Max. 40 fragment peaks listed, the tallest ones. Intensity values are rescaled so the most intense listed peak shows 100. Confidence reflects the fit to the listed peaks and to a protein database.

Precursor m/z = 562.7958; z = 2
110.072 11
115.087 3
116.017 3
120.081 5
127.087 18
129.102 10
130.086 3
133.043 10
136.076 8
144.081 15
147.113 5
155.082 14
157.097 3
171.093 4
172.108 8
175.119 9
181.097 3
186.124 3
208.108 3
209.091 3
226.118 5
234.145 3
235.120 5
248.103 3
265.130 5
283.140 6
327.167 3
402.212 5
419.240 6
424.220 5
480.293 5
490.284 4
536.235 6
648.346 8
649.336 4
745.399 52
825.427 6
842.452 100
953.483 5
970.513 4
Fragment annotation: 120.081 imm F, 127.087 a2+, 155.082 b2+, 175.119 y1+, 226.118 internal-PQ, 265.130 b3-H2O+, 283.140 b3+, 327.167 internal-PSAA, 402.212 y3-NH3+, 419.240 y3+, 424.220 internal-PPSAA, 648.346 y6+, 745.399 y7+, 825.427 y8-NH3+, 842.452 y8+, 953.483 y9-NH3+, 970.513 y9+
Sequence: GPQPPSAAPFR, probability 0.99
Modified residues: none | Elemental formula: C51H77N15O14 | Theoretical neutral mass: 1123.5774 Da | Explained intensity: 67% | Bond coverage: 6 of 10 | Neutral mass: 1123.577 Da | Residues the ladder does not order: G1-P2, S6-A8, P9-F10

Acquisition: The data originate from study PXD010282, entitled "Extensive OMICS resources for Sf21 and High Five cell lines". The study covers Spodoptera frugiperda and Trichoplusia ni. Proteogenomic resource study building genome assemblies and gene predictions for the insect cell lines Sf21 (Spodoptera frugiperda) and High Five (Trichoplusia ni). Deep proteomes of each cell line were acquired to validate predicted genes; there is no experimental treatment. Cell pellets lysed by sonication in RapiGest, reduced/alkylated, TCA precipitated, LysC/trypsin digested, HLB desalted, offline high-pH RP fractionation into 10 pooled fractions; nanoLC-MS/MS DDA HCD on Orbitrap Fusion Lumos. Conditions of this sample: strain: Sf21; material: cells; extract: tryptic peptides, high pH reversed-phase prefractionated; method: MaxQuant Andromeda peak list, HCD FTMS. Digestion enzyme: trypsin. Fragment peaks have been charge-reduced to 1+ wherever their charge could be determined.